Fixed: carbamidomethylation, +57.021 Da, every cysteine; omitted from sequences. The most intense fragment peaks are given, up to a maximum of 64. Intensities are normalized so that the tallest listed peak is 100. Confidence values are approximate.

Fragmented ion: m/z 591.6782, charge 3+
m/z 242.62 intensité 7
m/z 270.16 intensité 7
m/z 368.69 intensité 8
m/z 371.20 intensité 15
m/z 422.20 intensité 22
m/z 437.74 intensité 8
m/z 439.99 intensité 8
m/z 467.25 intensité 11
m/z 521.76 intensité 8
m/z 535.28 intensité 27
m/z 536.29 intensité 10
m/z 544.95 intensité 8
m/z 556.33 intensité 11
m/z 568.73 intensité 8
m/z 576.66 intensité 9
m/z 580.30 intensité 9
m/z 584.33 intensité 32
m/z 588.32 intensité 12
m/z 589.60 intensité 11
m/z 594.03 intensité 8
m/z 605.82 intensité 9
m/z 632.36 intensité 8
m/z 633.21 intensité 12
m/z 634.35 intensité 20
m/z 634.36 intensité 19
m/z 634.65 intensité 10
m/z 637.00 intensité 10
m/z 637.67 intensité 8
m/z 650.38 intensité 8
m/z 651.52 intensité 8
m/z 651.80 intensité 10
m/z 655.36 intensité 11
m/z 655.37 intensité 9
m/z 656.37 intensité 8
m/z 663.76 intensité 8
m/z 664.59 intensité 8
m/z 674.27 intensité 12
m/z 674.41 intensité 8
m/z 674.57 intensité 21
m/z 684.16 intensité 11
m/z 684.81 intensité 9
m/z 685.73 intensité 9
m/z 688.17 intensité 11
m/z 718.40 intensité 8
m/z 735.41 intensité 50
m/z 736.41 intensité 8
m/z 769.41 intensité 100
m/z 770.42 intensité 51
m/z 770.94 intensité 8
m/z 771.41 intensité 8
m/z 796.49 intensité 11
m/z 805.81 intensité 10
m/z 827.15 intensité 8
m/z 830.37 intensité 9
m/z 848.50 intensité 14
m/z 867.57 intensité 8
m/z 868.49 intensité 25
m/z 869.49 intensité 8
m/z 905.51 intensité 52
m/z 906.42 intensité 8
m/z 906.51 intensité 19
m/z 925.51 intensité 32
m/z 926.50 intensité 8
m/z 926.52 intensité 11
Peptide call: RLQSVAGGVGLTVLSTSK
Chance of being right: 99%
Theoretical neutral mass: 1772.0156 Da | Matched intensity: 50% | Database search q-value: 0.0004 | From protein: Small ribosomal subunit protein uS8c (rps8, P21508) | Precursor neutral mass: 1772.013 Da | Residues whose order the peaks leave open: R1-L2, Q3-V5, S15-T16, S17-K18
Explained peaks: 422.20 y4; 535.28 y5; 634.35 y6; 735.41 y7; 848.50 y8; 905.51 y9; 270.16 b2; 584.33 b5; 655.36 b6; 769.41 b8; 868.49 b9; 925.51 b10; 770.94 b16++; 718.40 y7-NH3; 467.25 b4-H2O; 556.33 a5; 536.29 y5 13C; 736.41 y7 13C; 869.49 b9 13C; 906.42 y9 13C; 926.50 b10 13C

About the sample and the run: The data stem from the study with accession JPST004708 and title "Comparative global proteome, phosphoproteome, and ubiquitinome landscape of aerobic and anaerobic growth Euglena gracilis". In terms of species, the sample is from Euglena gracilis. Guanidine lysis, reduction/alkylation, methanol/chloroform precipitation, Trypsin/Lys-C digestion; K-epsilon-GG peptide immunoaffinity enrichment; nanoElute 2 LC with timsTOF HT, 60 min DDA, FragPipe search. Experimental condition: strain: NIES-48; material: cells; treatment: aerobic; medium: nitrogen-free modified Cramer-Myers medium pH 3.5; extract: K-epsilon-GG ubiquitin remnant peptide enrichment; method: timsTOF HT, 60 min gradient, DDA. Protein digestion was performed with trypsin. Fragment m/z values are accurate only to about 0.5.